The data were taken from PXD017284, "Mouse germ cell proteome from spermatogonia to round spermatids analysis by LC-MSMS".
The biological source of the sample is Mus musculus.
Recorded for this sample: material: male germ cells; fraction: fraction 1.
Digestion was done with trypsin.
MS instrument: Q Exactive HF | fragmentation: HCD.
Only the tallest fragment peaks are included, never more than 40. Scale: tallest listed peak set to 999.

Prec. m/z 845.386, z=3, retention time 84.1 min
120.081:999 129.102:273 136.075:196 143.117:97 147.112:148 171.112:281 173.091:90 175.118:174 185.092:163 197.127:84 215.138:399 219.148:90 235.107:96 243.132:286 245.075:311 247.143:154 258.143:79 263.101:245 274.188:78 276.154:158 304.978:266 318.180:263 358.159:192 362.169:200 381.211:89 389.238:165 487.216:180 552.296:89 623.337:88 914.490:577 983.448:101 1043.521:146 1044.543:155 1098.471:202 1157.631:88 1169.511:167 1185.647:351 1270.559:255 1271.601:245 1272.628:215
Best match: ELFDFVTDPSITADNMDAYLEK, probable, 90%
Modifications: none | Chemical formula: C113H168N24O40S | Theoretical neutral mass: 2533.1570 Da | Matched intensity: 57% | Cleavages seen: 10 of 21 | Source protein: Serine/threonine-protein kinase RIO1 (Riok1, Q922Q2) | Position in protein: 379-400 | Order not shown by the fragments: E1-L2, F3-I11, N15-D17
Annotation: y1 147.11, y2 276.15, y3 389.24, y4 552.30, y5 623.34, y8 983.45, y9 1098.47, y10 1169.51, y11 1270.56, b2 243.13, y1-H2O 129.10, y2-H2O 258.14, b4-H2O 487.22, a2 215.14, TA internal 173.09, PS internal 185.09, FV-CO internal 219.15, AY internal 235.11, FV internal 247.14, FD internal 263.10, DFV internal 362.17, Imm-F 120.08, Imm-Y 136.08